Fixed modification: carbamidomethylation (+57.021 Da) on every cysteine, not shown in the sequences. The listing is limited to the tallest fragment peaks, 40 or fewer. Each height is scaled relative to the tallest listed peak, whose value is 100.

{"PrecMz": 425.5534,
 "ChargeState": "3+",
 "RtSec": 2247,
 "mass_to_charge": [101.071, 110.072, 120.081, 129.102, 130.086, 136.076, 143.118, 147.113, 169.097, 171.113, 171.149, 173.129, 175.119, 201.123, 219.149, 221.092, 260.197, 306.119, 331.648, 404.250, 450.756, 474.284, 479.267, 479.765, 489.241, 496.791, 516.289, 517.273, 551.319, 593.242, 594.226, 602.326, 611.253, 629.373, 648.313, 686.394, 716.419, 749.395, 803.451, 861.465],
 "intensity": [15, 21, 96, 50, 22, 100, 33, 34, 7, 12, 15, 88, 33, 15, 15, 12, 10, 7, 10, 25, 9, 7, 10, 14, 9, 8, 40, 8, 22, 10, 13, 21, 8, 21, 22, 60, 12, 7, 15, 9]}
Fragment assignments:
| m/z | ion |
|---|---|
| 120.081 | Imm-F |
| 129.102 | y1-H2O |
| 147.113 | y1 |
| 404.250 | y4 |
| 130.086 | y1-NH3 |
| 551.319 | y5 |
| 110.072 | Imm-H |
| 101.071 | a1 |
| 594.226 | b6-NH3 |
| 260.197 | y2 |
| 593.242 | b6-H2O |
| 611.253 | b6 |
| 306.119 | b3-NH3 |
Proposed peptide: QGHSSNLFGSIK
Assignment confidence: very likely, 90%
PTMs: none
Chemical formula: C55H87N17O18
Mass error: -2.5 ppm
Explained intensity: 35%
Protein match: alpha-1,2-Mannosidase (man1a1, A0A8P4KGP2)
Position in protein: 195-206
Protein's organism: Dicentrarchus labrax
Order not fixed by the main ion series: Q1-N6, G9-S10

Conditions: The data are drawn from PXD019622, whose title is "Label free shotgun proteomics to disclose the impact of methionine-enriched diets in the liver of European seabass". Sample from Dicentrarchus labrax. Recorded for this sample: material: liver; time: 85 days of feeding. Proteins were digested with trypsin. Run on Q Exactive.